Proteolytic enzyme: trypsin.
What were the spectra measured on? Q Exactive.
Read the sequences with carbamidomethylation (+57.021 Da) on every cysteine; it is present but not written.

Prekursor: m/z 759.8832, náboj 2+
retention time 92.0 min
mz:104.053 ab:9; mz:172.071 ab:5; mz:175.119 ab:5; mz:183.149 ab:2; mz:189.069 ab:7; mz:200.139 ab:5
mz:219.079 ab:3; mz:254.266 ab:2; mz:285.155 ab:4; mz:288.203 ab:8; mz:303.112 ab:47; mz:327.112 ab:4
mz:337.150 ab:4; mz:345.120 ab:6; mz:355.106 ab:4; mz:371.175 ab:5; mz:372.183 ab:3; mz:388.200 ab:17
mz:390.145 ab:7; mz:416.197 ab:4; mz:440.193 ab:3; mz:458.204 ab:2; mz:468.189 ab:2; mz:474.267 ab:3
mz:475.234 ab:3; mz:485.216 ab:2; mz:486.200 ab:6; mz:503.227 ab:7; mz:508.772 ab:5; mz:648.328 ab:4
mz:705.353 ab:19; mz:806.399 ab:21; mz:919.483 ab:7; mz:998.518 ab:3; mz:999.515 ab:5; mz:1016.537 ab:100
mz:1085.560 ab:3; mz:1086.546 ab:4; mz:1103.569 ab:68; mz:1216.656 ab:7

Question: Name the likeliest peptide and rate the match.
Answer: MGNISPLTGSSGEIR
Assignment confidence: 99%
Not ruled out: none close

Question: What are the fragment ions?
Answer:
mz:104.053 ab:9 imm M; mz:172.071 ab:5 int(GN); mz:175.119 ab:5 y1; mz:183.149 ab:2 ?; mz:189.069 ab:7 b2; mz:200.139 ab:5 ?
mz:219.079 ab:3 ?; mz:254.266 ab:2 ?; mz:285.155 ab:4 int(GNI); mz:288.203 ab:8 y2; mz:303.112 ab:47 b3; mz:327.112 ab:4 ?
mz:337.150 ab:4 ?; mz:345.120 ab:6 ?; mz:355.106 ab:4 ?; mz:371.175 ab:5 ?; mz:372.183 ab:3 ?; mz:388.200 ab:17 a4
mz:390.145 ab:7 ?; mz:416.197 ab:4 b4; mz:440.193 ab:3 ?; mz:458.204 ab:2 ?; mz:468.189 ab:2 ?; mz:474.267 ab:3 y4
mz:475.234 ab:3 a5; mz:485.216 ab:2 b5-H2O; mz:486.200 ab:6 b5-NH3; mz:503.227 ab:7 b5; mz:508.772 ab:5 y10(2+); mz:648.328 ab:4 y6
mz:705.353 ab:19 y7; mz:806.399 ab:21 y8; mz:919.483 ab:7 y9; mz:998.518 ab:3 y10-H2O; mz:999.515 ab:5 y10-NH3; mz:1016.537 ab:100 y10
mz:1085.560 ab:3 y11-H2O; mz:1086.546 ab:4 y11-NH3; mz:1103.569 ab:68 y11; mz:1216.656 ab:7 y12

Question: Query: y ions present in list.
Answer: y1, y2, y4, y6, y7, y8, y9, y10, y11 and y12.